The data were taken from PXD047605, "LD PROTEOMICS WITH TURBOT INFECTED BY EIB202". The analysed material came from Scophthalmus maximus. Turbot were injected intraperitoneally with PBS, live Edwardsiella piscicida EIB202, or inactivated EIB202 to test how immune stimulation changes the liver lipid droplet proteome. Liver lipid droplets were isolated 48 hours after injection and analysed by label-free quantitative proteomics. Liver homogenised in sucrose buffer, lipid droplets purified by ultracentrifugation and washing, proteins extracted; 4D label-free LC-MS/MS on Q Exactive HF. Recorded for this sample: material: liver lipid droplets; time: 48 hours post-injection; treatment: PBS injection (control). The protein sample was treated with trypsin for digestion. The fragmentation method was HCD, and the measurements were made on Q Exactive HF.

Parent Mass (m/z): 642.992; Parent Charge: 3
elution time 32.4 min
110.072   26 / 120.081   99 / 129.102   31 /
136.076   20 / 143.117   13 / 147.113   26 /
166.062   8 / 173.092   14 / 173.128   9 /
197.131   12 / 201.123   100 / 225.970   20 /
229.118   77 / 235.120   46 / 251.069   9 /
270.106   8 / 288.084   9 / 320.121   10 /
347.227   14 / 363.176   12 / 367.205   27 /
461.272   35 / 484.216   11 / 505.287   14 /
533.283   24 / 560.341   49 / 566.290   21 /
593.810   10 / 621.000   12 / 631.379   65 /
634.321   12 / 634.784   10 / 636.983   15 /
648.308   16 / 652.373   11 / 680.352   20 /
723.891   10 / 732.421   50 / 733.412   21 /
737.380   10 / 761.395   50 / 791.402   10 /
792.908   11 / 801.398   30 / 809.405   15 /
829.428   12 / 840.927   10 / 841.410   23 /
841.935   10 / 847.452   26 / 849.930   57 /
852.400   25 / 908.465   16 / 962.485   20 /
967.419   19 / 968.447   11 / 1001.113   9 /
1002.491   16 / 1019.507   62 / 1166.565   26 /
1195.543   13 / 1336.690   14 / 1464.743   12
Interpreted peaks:
- 110.072: immonium H
- 120.081: immonium F
- 129.102: y1-H2O+
- 147.113: y1+
- 173.092: int(TA)
- 201.123: a2+
- 229.118: b2+
- 235.120: int(PH)
- 288.084: int(GDD)
- 347.227: y3+
- 363.176: int(PHQ)
- 461.272: y4+
- 533.283: int(PHQGL)
- 560.341: y5+
- 631.379: y6+
- 636.983: parent-H2O+++
- 648.308: b6+
- 680.352: int(PHQGLF)
- 732.421: y7+
- 761.395: b7+
- 801.398: y15++
- 829.428: y8-H2O+
- 840.927: y16-H2O++
- 841.410: y16-NH3++
- 847.452: y8+
- 849.930: y16++
- 908.465: b8+
- 962.485: y9+
- 1002.491: y10-NH3+
- 1019.507: y10+
- 1166.565: y11+
- 1195.543: b11+
- 1336.690: y13+
- 1464.743: y14+
Proposed sequence: VEPHQGLFGDDTAVNSIK (0.99)
Chemical formula: C84H131N23O29 | Theoretical neutral mass: 1925.9483 Da | Explained intensity: 74% | Bond coverage: 15 of 17 | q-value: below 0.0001 | Measured neutral mass: 1925.954 Da